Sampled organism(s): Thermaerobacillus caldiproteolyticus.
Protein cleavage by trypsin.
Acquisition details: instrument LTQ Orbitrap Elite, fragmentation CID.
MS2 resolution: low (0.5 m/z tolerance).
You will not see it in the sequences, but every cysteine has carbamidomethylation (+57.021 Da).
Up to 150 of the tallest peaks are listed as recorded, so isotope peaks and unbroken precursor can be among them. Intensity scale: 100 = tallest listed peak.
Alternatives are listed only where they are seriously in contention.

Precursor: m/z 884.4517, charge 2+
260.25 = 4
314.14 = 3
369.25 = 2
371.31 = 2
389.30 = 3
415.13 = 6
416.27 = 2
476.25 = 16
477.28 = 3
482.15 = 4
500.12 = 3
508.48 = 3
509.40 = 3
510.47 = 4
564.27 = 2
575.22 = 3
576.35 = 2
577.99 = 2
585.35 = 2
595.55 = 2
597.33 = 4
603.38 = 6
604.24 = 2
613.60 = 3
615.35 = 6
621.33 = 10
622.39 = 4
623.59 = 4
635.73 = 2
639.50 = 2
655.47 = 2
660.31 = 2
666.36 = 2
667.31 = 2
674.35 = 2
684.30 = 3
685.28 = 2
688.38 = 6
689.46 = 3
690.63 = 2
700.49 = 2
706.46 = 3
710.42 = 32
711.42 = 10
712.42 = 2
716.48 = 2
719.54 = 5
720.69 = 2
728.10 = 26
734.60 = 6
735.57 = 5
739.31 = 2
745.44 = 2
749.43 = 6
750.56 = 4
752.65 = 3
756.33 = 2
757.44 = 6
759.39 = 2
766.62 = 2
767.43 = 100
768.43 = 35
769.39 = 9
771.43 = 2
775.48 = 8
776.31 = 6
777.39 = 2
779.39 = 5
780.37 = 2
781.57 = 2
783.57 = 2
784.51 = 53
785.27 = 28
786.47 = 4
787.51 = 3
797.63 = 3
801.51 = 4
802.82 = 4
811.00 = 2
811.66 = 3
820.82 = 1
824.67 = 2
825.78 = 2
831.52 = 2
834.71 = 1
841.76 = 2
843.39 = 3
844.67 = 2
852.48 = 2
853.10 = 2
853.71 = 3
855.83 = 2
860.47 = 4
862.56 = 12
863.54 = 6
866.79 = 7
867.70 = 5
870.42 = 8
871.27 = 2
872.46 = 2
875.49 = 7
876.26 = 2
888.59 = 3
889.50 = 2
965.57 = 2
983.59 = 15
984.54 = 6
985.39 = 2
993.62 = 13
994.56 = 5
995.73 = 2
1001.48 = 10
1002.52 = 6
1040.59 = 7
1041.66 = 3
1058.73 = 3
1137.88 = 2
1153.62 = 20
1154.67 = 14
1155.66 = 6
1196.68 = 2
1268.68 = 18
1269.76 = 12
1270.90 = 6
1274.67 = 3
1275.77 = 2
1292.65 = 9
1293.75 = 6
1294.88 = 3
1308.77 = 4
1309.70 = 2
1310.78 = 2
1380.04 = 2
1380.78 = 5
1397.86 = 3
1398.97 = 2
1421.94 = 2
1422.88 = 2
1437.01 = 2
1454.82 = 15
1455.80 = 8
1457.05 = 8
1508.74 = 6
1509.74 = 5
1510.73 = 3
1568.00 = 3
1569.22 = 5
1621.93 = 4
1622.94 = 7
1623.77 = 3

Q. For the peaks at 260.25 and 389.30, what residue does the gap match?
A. The spacing of 129.05 matches glutamate (E), whose residue mass is 129.04.

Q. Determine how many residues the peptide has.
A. Length: 16 residues.

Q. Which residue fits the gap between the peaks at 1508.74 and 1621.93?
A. gap=113.19; residue=leucine or isoleucine (L/I); residue mass=113.08

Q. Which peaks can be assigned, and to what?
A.
y2 260.25
y3 389.30
y4 476.25
y6 710.42
y7 767.43
y9 993.62
y10 1153.62
y11 1268.68
y13 1454.82
y13²⁺ 728.10
y14²⁺ 784.51
b3 314.14
b6 615.35
b8 888.59
b9 1001.48
b12 1292.65
b14 1508.74
b15 1621.93
y7-H2O 749.43
y8-H2O 862.56
b6-H2O 597.33
b7-H2O 757.44
b8-H2O 870.42
b9-H2O 983.59
b10-H2O 1040.59
b12-H2O 1274.67
a8 860.47
b7 or y14-H2O²⁺ 775.48
y4 13C 477.28
y6 13C 711.42
y7-H2O 13C 750.56
y7 13C 768.43
b8-H2O 13C 871.27
b9-H2O 13C 984.54
y9 13C 994.56
b9 13C 1002.52
b10-H2O 13C 1041.66
y10 13C 1154.67
y11 13C 1269.76
b12-H2O 13C 1275.77
b12 13C 1293.75
y13 13C 1455.80
b14 13C 1509.74

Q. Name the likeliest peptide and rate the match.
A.
* TVIGEDCIIGPHSEIK (0.99)